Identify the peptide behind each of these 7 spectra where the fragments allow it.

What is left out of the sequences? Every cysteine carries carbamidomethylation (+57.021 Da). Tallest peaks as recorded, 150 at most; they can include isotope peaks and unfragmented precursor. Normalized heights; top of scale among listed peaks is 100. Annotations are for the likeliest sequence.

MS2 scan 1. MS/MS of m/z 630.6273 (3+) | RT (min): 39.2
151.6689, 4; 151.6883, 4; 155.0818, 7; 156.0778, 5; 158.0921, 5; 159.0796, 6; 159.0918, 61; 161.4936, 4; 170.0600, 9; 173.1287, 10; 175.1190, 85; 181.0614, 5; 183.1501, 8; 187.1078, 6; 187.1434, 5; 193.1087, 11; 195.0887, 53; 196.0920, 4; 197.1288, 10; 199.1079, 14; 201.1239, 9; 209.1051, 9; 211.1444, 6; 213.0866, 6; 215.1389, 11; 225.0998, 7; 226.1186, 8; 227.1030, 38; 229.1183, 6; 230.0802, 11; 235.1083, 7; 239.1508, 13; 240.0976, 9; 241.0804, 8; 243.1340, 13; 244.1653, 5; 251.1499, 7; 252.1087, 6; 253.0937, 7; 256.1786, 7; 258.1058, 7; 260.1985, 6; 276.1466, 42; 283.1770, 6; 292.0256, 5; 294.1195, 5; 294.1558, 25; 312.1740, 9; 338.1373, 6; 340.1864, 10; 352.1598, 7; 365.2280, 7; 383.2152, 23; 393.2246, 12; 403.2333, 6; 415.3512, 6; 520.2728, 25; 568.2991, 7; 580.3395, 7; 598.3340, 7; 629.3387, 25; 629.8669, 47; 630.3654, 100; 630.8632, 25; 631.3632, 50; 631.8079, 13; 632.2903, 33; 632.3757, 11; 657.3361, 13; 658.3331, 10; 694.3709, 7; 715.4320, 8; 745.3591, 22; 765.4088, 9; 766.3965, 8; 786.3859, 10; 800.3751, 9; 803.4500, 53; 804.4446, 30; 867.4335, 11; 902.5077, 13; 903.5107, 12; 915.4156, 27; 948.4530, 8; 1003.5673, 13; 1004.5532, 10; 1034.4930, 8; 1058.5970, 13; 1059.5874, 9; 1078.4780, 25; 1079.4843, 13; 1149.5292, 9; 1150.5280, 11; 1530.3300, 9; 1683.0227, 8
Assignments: 158.0921 [y1-NH3]; 159.0918 [immonium W]; 175.1190 [y1]; 312.1740 [y2]; 340.1864 [internal-PEL]; 383.2152 [y3]; 520.2728 [y4]; 657.3361 [y5]; 786.3859 [y6]; 800.3751 [y13-NH3++]; 915.4156 [y7]; 1078.4780 [y8]; 1079.4843 [y8 M+1]; 1149.5292 [y9]; 1150.5280 [y9 M+1]
Peptide: WSQPELAYEEHHAHR 99%
Chemical formula: C84H116N26O25; Monoisotopic mass: 1888.8605 Da; Source protein: Xaa-Arg dipeptidase (PM20D2, Q8IYS1); Order not shown by the fragments: W1-L6

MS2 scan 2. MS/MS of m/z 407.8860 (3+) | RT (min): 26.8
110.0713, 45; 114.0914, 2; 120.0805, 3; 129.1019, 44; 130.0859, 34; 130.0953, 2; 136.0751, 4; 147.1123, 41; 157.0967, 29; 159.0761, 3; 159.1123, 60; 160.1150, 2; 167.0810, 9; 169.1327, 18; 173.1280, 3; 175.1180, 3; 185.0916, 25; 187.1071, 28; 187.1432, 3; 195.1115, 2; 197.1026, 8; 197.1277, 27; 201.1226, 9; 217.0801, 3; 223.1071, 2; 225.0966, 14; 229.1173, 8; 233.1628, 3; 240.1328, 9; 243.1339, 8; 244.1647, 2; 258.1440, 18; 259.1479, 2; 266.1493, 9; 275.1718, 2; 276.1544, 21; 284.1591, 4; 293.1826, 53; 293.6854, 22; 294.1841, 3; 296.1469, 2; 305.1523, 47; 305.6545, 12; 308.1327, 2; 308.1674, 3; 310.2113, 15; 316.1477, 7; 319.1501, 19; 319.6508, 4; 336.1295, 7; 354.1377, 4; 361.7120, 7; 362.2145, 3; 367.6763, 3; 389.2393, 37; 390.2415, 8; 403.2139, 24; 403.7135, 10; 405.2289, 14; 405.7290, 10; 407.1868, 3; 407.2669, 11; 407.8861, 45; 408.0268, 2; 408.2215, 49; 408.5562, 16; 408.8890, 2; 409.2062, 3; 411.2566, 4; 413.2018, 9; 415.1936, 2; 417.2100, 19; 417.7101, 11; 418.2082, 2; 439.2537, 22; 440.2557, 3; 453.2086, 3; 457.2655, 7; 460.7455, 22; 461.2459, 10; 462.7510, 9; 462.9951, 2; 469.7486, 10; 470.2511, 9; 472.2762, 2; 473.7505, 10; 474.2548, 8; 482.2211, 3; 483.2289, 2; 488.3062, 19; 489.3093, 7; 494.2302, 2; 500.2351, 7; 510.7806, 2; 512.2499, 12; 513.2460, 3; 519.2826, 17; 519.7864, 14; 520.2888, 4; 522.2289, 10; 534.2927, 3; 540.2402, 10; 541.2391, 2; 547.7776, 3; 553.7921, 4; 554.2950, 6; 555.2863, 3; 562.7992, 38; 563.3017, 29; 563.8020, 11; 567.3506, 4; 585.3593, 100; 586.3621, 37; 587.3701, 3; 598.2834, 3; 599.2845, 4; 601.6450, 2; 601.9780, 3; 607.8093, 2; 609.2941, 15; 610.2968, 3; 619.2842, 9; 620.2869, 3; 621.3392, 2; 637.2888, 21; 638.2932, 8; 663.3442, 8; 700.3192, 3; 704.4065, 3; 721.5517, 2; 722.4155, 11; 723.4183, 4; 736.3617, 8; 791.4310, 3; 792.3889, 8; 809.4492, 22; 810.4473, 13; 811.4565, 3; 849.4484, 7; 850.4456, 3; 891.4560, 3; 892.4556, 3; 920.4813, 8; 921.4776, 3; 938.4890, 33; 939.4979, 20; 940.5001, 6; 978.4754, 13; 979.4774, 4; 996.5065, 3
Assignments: 110.0713 [immonium H]; 129.1019 [y1-H2O]; 130.0859 [y1-NH3]; 147.1123 [y1]; 157.0967 [a2]; 159.1123 [internal-SV-CO]; 160.1150 [internal-SV-CO M+1]; 167.0810 [b2-H2O]; 169.1327 [internal-PV-CO]; 185.0916 [b2]; 187.1071 [internal-SV]; 197.1026 [internal-SH-CO]; 197.1277 [internal-PV]; 201.1226 [internal-VE-CO]; 217.0801 [internal-ES]; 225.0966 [internal-SH]; 229.1173 [internal-VE]; 243.1339 [internal-LE]; 258.1440 [y2-H2O]; 259.1479 [y2-H2O M+1]; 266.1493 [b3-H2O]; 276.1544 [y2]; 284.1591 [b3]; 293.1826 [y5++]; 293.6854 [y5++ M+1]; 294.1841 [y5++ M+2]; 310.2113 [internal-PVL]; 316.1477 [internal-SVE]; 319.1501 [b6++]; 319.6508 [b6++ M+1]; 336.1295 [internal-ESH-H2O]; 354.1377 [internal-ESH]; 361.7120 [y6++]; 362.2145 [y6++ M+1]; 367.6763 [b7++]; 389.2393 [y3]; 390.2415 [y3 M+1]; 405.2289 [y7++]; 405.7290 [y7++ M+1]; 407.8861 [precursor+++]; 408.2215 [precursor+++ M+1]; 408.5562 [precursor+++ M+2]; 408.8890 [precursor+++ M+3]; 413.2018 [b4]; 417.2100 [b8++]; 417.7101 [b8++ M+1]; 418.2082 [b8++ M+2]; 439.2537 [internal-PVLE]; 440.2557 [internal-PVLE M+1]; 453.2086 [internal-VESH]; 460.7455 [y8-H2O++]; 461.2459 [y8-H2O++ M+1]; 469.7486 [y8++]; 470.2511 [y8++ M+1]; 473.7505 [b9++]; 474.2548 [b9++ M+1]; 482.2211 [b5-H2O]; 488.3062 [y4]; 489.3093 [y4 M+1]; 500.2351 [b5]; 519.2826 [y9++]; 519.7864 [y9++ M+1]; 520.2888 [y9++ M+2]; 553.7921 [y10-H2O++]; 562.7992 [y10++]; 563.3017 [y10++ M+1]; 563.8020 [y10++ M+2]; 567.3506 [y5-H2O]; 585.3593 [y5]; 586.3621 [y5 M+1]; 587.3701 [y5 M+2]; 609.2941 [a6]; 610.2968 [a6 M+1]; 619.2842 [b6-H2O]; 620.2869 [b6-H2O M+1]; 637.2888 [b6]; 638.2932 [b6 M+1]; 704.4065 [y6-H2O]; 722.4155 [y6]; 723.4183 [y6 M+1]; 791.4310 [y7-H2O]; 809.4492 [y7]; 810.4473 [y7 M+1]; 811.4565 [y7 M+2]; 920.4813 [y8-H2O]; 921.4776 [y8-H2O M+1]; 938.4890 [y8]; 939.4979 [y8 M+1]; 940.5001 [y8 M+2]
Peptide: PSVESHPVLEK 99%
Chemical formula: C54H88N14O18; Monoisotopic mass: 1220.6401 Da; Source protein: YTH domain-containing family protein 1 (YTHDF1, Q9BYJ9); Order not shown by the fragments: none

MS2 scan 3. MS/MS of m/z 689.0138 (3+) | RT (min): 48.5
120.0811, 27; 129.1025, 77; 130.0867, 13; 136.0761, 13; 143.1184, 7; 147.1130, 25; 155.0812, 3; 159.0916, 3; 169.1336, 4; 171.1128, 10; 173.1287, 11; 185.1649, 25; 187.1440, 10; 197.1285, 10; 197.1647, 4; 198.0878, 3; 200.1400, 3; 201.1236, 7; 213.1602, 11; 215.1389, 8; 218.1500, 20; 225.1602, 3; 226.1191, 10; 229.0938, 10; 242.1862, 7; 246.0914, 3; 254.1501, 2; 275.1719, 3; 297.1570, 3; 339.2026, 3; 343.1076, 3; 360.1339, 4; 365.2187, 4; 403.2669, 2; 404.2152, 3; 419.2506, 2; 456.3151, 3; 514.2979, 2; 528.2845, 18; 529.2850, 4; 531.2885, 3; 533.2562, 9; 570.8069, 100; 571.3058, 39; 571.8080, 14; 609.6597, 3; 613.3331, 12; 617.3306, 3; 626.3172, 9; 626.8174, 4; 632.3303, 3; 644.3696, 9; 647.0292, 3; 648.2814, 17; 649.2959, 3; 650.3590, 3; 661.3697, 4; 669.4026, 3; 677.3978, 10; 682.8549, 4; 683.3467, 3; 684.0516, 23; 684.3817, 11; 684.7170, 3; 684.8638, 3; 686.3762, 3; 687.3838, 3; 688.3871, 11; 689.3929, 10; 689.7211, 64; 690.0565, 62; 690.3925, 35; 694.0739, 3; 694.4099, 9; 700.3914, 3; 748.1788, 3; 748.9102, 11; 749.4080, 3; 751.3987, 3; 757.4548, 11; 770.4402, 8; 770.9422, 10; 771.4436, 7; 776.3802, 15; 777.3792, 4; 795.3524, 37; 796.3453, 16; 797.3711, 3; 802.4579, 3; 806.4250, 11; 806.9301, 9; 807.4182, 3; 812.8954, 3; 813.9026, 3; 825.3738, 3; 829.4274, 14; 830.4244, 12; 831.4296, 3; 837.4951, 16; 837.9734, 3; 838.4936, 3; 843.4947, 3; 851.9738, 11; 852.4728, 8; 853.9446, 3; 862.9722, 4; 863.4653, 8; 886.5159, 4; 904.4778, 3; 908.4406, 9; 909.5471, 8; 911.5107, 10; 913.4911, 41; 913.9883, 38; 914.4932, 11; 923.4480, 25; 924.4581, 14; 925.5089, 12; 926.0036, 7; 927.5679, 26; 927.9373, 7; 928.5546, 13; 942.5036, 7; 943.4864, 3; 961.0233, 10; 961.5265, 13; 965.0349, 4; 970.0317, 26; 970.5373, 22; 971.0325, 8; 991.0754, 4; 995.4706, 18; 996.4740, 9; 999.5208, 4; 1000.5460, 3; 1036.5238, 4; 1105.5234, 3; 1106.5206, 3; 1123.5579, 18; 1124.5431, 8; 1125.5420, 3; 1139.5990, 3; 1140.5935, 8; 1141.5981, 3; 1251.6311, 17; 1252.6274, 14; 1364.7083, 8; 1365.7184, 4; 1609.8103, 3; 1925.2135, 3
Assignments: 120.0811 [immonium F]; 129.1025 [y1-H2O]; 130.0867 [y1-NH3]; 147.1130 [y1]; 200.1400 [y2-H2O]; 201.1236 [y2-NH3]; 218.1500 [y2]; 275.1719 [y3]; 360.1339 [internal-NNM]; 404.2152 [y4]; 533.2562 [y5]; 648.2814 [y6]; 683.3467 [precursor-NH3+++]; 700.3914 [b6]; 795.3524 [y7]; 829.4274 [b7]; 830.4244 [b7 M+1]; 831.4296 [b7 M+2]; 908.4406 [y8]; 942.5036 [b8]; 995.4706 [y9]; 996.4740 [y9 M+1]; 999.5208 [b9]; 1105.5234 [y11-H2O]; 1106.5206 [y11-H2O M+1]; 1139.5990 [b11-H2O]
Peptide: KVLNNMEIGASLFDEEGAK 98%
Chemical formula: C89H145N23O31S; Monoisotopic mass: 2064.0198 Da; Source protein: Phosphoglycerate kinase 2 (PGK2, P07205); Order not shown by the fragments: K1-M6

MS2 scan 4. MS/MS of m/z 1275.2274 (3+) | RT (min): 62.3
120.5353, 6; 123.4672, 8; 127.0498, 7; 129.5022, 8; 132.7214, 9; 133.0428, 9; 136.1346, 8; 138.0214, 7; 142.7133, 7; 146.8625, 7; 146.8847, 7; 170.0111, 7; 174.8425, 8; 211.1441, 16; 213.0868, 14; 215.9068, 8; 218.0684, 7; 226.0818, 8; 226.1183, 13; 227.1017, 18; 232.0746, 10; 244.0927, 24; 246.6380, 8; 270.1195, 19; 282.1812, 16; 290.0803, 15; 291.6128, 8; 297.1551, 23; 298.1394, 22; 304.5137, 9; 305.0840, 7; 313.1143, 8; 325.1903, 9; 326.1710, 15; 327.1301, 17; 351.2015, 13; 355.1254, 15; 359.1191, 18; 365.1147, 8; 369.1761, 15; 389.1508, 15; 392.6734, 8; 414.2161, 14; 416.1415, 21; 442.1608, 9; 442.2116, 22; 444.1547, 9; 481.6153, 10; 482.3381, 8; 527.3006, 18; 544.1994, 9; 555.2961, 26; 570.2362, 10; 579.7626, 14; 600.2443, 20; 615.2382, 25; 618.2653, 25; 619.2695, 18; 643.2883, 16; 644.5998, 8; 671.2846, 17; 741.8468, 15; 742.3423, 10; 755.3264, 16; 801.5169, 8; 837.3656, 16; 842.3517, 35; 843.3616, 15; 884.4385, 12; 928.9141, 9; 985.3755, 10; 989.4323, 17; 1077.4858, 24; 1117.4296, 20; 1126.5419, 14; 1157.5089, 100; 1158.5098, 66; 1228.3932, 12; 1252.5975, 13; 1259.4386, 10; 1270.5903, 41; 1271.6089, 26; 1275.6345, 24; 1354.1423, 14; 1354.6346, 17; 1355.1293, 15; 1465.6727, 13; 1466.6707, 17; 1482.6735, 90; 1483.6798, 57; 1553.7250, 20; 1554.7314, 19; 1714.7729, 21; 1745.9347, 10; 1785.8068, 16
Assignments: 127.0498 [y2-NH3++]; 133.0428 [immonium C(cam)]; 244.0927 [internal-DAG]; 270.1195 [y2]; 282.1812 [internal-PLA]; 297.1551 [internal-PQA]; 325.1903 [internal-NPL]; 326.1710 [internal-PDL]; 359.1191 [internal-DQD]; 389.1508 [internal-CEV]; 416.1415 [b4]; 442.2116 [internal-PLAC]; 444.1547 [internal-CAPD]; 544.1994 [b6]; 555.2961 [internal-PLACL]; 600.2443 [y6-H2O]; 615.2382 [b7]; 618.2653 [y6]; 619.2695 [y6 M+1]; 741.8468 [y14++]; 742.3423 [y14++ M+1]; 755.3264 [y7]; 842.3517 [y8]; 843.3616 [y8 M+1]; 985.3755 [b10-H2O]; 989.4323 [y9]; 1117.4296 [b11]; 1157.5089 [y11]; 1158.5098 [y11 M+1]; 1252.5975 [y12-H2O]; 1270.5903 [y12]; 1465.6727 [y14-NH3]; 1466.6707 [y14-NH3 M+1]; 1482.6735 [y14]; 1483.6798 [y14 M+1]; 1553.7250 [y15]; 1554.7314 [y15 M+1]
Peptide: GDQDAGACEVNPLACLPQAAACAPDLPAFSHGGFSHN selected as M+1 80%; GDQDAGACEVNPLACLPQ[Deamidated]AAACAPDLPAFSHGGFSHN 10%
A deamidated peptide is hard to tell from a heavier isotope of the unmodified one.
Source protein: Amine oxidase [copper-containing] 3 (AOC3, Q16853)

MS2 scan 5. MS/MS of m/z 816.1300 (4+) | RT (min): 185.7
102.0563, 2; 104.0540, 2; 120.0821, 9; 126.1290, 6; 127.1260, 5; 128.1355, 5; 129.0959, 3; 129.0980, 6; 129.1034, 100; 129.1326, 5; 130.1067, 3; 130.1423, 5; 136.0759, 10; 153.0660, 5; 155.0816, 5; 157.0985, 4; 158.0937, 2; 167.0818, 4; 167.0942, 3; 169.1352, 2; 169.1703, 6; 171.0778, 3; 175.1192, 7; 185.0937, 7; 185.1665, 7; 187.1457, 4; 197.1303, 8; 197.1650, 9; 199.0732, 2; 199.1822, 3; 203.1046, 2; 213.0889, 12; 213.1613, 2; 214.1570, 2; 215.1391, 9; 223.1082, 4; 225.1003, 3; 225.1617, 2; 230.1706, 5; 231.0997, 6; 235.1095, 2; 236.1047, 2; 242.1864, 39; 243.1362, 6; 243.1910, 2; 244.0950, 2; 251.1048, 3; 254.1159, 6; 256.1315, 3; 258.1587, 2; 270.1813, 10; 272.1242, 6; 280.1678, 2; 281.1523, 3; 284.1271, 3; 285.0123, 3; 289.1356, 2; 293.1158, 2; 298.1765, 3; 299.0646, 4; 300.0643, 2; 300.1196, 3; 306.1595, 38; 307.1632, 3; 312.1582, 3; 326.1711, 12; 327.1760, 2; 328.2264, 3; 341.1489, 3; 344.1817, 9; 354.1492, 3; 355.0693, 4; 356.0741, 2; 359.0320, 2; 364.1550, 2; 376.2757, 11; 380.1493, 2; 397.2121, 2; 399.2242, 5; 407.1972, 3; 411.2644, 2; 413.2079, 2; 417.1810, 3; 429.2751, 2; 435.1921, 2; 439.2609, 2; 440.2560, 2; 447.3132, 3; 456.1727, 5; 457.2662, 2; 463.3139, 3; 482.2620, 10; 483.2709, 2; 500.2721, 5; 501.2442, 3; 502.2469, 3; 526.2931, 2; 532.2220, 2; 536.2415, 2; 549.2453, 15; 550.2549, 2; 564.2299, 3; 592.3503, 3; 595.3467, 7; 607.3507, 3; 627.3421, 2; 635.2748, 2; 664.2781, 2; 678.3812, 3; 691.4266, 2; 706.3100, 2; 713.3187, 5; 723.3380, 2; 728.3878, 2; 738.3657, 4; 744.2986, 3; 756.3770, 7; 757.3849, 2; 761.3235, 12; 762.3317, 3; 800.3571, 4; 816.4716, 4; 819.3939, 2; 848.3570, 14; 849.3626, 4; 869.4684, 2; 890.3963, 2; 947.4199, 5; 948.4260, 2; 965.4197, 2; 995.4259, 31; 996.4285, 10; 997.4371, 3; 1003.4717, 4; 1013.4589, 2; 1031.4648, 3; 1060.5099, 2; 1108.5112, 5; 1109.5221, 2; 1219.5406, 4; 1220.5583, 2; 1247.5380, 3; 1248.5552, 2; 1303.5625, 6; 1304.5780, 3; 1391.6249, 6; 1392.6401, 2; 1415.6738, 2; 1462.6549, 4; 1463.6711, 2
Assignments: 102.0563 [immonium E]; 104.0540 [immonium M]; 120.0821 [immonium F]; 136.0759 [immonium Y]; 158.0937 [y1-NH3]; 175.1192 [y1]; 254.1159 [internal-PSS-H2O]; 272.1242 [internal-PSS]; 289.1356 [y2-NH3]; 300.1196 [internal-SPD]; 306.1595 [y2]; 307.1632 [y2 M+1]; 326.1711 [internal-IET-H2O]; 327.1760 [internal-IET-H2O M+1]; 344.1817 [internal-IET]; 456.1727 [internal-PDQD]; 457.2662 [internal-IETL]; 532.2220 [y4-NH3]; 549.2453 [y4]; 564.2299 [internal-PSSYE]; 664.2781 [y5]; 744.2986 [y6-NH3]; 761.3235 [y6]; 762.3317 [y6 M+1]; 848.3570 [y7]; 849.3626 [y7 M+1]; 995.4259 [y8]; 996.4285 [y8 M+1]; 997.4371 [y8 M+2]; 1108.5112 [y9]; 1109.5221 [y9 M+1]; 1219.5406 [y10-H2O]
Peptide: RVIETLLM[Oxidation]DTPSSYEAAMELFSPDQDMR 60%; RVIETLLMDTPSSYEAAM[Oxidation]ELFSPDQDMR 30%
The peaks do not settle the modification site.
Source protein: Uteroglobin (SCGB1A1, P11684)

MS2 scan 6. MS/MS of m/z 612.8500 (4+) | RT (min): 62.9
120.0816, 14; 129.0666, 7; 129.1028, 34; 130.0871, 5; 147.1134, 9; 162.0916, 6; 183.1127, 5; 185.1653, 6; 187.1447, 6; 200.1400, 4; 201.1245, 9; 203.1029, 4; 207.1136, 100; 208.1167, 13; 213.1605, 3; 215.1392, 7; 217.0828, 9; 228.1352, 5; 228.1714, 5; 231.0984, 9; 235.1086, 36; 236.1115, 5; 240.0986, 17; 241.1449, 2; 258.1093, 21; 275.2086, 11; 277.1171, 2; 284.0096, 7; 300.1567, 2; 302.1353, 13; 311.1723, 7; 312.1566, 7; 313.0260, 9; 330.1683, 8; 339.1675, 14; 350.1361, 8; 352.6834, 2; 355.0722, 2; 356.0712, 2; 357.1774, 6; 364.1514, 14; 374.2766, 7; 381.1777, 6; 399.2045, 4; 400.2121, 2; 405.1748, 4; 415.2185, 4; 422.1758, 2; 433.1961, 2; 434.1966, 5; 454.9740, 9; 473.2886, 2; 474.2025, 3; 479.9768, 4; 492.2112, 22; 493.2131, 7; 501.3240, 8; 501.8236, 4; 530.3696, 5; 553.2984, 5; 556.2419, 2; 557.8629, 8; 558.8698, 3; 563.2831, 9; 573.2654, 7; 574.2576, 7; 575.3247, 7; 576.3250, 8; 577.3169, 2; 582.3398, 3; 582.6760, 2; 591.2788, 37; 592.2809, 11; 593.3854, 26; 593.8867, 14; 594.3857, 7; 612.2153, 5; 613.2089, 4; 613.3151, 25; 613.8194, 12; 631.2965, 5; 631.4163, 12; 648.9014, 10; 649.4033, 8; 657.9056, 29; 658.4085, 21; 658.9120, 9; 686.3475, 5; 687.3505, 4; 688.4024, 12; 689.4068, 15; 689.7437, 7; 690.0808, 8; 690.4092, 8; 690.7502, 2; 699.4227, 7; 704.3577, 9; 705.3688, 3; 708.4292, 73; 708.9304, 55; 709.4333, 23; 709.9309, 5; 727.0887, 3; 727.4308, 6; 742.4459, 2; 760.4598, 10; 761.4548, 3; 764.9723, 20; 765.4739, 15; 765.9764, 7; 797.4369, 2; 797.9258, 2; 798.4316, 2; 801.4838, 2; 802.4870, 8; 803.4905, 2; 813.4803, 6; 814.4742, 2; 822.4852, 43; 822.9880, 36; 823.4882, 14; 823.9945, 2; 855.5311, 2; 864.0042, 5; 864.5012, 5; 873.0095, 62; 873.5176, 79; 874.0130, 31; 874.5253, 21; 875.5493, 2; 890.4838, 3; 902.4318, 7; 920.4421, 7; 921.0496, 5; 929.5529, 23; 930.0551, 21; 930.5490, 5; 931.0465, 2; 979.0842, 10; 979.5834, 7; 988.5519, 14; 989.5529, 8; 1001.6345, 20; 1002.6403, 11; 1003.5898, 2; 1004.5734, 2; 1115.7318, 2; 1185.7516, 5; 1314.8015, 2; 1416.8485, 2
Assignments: 120.0816 [immonium F]; 129.1028 [y1-H2O]; 130.0871 [y1-NH3]; 147.1134 [y1]; 185.1653 [internal-VL-CO]; 187.1447 [internal-LT-CO]; 200.1400 [internal-QV-CO]; 203.1029 [internal-TE-CO]; 207.1136 [a2]; 208.1167 [a2 M+1]; 213.1605 [internal-VL]; 215.1392 [internal-LT]; 217.0828 [internal-TD]; 228.1352 [internal-QV]; 228.1714 [internal-VK]; 231.0984 [internal-TE]; 235.1086 [b2]; 236.1115 [b2 M+1]; 240.0986 [internal-EQ-H2O]; 258.1093 [internal-EQ]; 275.2086 [y2]; 277.1171 [internal-FE]; 302.1353 [internal-TEA]; 312.1566 [internal-LTD-H2O]; 330.1683 [internal-LTD]; 339.1675 [internal-EQV-H2O]; 357.1774 [internal-EQV]; 364.1514 [b3]; 374.2766 [y3]; 405.1748 [internal-FEQ]; 415.2185 [internal-ITEA]; 474.2025 [b4-H2O]; 492.2112 [b4]; 493.2131 [b4 M+1]; 501.3240 [y9++]; 501.8236 [y9++ M+1]; 530.3696 [y5]; 557.8629 [y10++]; 563.2831 [a5]; 573.2654 [b5-H2O]; 574.2576 [b5-NH3]; 582.3398 [y16+++]; 582.6760 [y16+++ M+1]; 591.2788 [b5]; 592.2809 [b5 M+1]; 593.3854 [y11++]; 593.8867 [y11++ M+1]; 594.3857 [y11++ M+2]; 631.4163 [y6]; 648.9014 [y12-H2O++]; 649.4033 [y12-H2O++ M+1]; 657.9056 [y12++]; 658.4085 [y12++ M+1]; 658.9120 [y12++ M+2]; 686.3475 [b6-H2O]; 687.3505 [b6-H2O M+1]; 699.4227 [y13-H2O++]; 704.3577 [b6]; 708.4292 [y13++]; 708.9304 [y13++ M+1]; 709.4333 [y13++ M+2]; 709.9309 [y13++ M+3]; 742.4459 [y7-H2O]; 760.4598 [y7]; 764.9723 [y14++]; 765.4739 [y14++ M+1]; 765.9764 [y14++ M+2]; 813.4803 [y15-H2O++]; 822.4852 [y15++]; 822.9880 [y15++ M+1]; 823.4882 [y15++ M+2]; 823.9945 [y15++ M+3]; 855.5311 [y8-H2O]; 864.0042 [y16-H2O++]; 864.5012 [y16-H2O++ M+1]; 873.0095 [y16++]; 873.5176 [y16++ M+1]; 874.0130 [y16++ M+2]; 902.4318 [b8-H2O]; 920.4421 [b8]; 929.5529 [y17++]; 930.0551 [y17++ M+1]; 930.5490 [y17++ M+2]; 931.0465 [y17++ M+3]; 979.0842 [y18++]; 979.5834 [y18++ M+1]; 1001.6345 [y9]; 1002.6403 [y9 M+1]; 1185.7516 [y11]; 1314.8015 [y12]
Peptide: SFEQVLTDITEAIKLETGVVKK 99%
Chemical formula: C110H186N26O36; Monoisotopic mass: 2447.3523 Da; Source protein: Neuronal migration protein doublecortin (DCX, O43602); Order not shown by the fragments: S1-F2, K14-L15, G18-V19

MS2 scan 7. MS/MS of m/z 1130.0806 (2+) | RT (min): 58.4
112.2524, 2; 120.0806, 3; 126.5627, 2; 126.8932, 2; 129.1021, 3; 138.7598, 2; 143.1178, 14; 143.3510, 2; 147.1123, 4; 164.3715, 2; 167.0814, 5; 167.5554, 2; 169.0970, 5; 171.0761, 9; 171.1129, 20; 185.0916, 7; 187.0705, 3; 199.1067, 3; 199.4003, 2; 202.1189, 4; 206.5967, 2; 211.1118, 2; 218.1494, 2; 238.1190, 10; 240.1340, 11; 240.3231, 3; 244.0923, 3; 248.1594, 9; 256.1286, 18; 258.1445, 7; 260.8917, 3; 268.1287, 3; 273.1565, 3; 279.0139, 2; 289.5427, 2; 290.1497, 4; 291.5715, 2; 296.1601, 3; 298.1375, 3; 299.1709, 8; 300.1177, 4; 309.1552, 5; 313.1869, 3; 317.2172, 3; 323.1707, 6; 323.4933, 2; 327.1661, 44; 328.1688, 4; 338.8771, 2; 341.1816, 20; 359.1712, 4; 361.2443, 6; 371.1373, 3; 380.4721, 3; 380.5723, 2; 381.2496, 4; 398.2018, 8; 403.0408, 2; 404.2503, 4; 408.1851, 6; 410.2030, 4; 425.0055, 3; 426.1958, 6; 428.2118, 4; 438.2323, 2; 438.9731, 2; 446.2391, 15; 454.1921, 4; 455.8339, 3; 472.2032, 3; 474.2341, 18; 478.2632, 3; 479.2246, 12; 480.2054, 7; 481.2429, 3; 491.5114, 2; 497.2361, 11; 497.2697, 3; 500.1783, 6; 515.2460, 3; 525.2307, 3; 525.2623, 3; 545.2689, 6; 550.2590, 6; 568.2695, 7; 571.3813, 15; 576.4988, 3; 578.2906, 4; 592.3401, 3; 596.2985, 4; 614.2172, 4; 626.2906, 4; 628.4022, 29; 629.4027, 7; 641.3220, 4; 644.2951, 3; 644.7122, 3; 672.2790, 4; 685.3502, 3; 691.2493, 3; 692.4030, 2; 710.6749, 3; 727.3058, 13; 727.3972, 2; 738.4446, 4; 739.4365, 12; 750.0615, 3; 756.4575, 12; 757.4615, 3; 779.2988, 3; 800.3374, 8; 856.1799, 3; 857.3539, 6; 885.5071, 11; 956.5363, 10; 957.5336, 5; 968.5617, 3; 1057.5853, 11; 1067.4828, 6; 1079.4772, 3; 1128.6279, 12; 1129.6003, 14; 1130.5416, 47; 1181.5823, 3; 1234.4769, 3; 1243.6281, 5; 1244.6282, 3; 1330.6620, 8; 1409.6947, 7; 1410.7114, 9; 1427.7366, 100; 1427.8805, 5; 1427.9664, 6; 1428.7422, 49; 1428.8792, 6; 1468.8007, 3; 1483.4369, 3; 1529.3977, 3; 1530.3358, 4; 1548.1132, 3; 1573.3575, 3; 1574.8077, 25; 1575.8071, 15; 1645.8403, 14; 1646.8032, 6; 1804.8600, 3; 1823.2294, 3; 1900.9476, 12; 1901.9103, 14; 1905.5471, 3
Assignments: 120.0806 [immonium F]; 129.1021 [y1-H2O]; 143.1178 [a2]; 147.1123 [y1]; 167.0814 [internal-PS-H2O]; 171.1129 [b2]; 185.0916 [internal-PS]; 187.0705 [internal-DA]; 199.1067 [internal-TP]; 238.1190 [internal-PSA-H2O]; 240.1340 [b3-H2O]; 248.1594 [y2]; 256.1286 [internal-PSA]; 258.1445 [b3]; 290.1497 [internal-AAF]; 300.1177 [internal-PSD]; 327.1661 [internal-PSAA]; 328.1688 [internal-PSAA M+1]; 341.1816 [b4-H2O]; 361.2443 [y3]; 381.2496 [internal-GPIL]; 438.2323 [b5-H2O]; 472.2032 [internal-PSDAT]; 474.2341 [internal-PSAAF]; 525.2623 [b6-H2O]; 571.3813 [y5]; 596.2985 [b7-H2O]; 628.4022 [y6]; 629.4027 [y6 M+1]; 685.3502 [b8]; 738.4446 [y7-H2O]; 739.4365 [y7-NH3]; 756.4575 [y7]; 757.4615 [y7 M+1]; 885.5071 [y8]; 956.5363 [y9]; 957.5336 [y9 M+1]; 1057.5853 [y10]; 1410.7114 [y14-NH3]; 1427.7366 [y14]; 1428.7422 [y14 M+1]; 1574.8077 [y15]; 1575.8071 [y15 M+1]; 1645.8403 [y16]; 1900.9476 [y19]
Peptide: AVSTPSAAFPSDATAEQGPILTK 99%
Chemical formula: C99H159N25O35; Monoisotopic mass: 2258.1430 Da; Source protein: Interleukin enhancer-binding factor 3 (ILF3, Q12906); Order not shown by the fragments: A1-V2, P5-A7, P10-A13, P19-I20

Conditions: The origin of the sample is Homo sapiens. Precursor fragmentation: HCD.